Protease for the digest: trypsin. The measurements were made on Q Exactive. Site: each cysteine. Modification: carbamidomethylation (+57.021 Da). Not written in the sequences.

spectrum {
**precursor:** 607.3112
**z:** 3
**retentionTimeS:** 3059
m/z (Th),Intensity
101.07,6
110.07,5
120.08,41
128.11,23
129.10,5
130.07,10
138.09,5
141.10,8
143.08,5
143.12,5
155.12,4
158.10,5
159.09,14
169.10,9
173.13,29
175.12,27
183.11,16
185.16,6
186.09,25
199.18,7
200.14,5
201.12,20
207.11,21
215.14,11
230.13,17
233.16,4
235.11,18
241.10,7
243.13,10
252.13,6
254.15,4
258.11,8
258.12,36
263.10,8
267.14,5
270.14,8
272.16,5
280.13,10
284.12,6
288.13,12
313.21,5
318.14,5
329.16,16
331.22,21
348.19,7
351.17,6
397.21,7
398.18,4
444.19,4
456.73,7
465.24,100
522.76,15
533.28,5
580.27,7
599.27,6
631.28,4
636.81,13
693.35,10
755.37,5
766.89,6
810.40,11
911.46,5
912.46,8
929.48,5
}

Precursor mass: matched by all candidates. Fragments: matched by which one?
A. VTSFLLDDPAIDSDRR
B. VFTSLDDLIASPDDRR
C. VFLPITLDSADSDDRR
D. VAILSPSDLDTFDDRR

VTSFLLDDPAIDSDRR, choice A.

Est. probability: 99%
Explained peaks:
465.24  y8^2
120.08  immonium F
173.13  a2
175.12  y1
331.22  y2
207.11  int. SF-CO
201.12  b2
235.11  int. SF
183.11  b2-H2O
522.76  y9^2
636.81  y11^2
810.40  y14^2
693.35  y12^2
169.10  int. PA
912.46  y8-NH3
270.14  b3-H2O
141.10  int. PA-CO
348.19  int. SFL
456.73  y8-NH3^2
397.21  int. DPAI
580.27  y10^2
599.27  int. PAIDSD
284.12  int. DPA
766.89  y13^2
929.48  y8
911.46  y8-H2O
533.28  y4
313.21  y2-H2O
267.14  y4^2
631.28  y5-NH3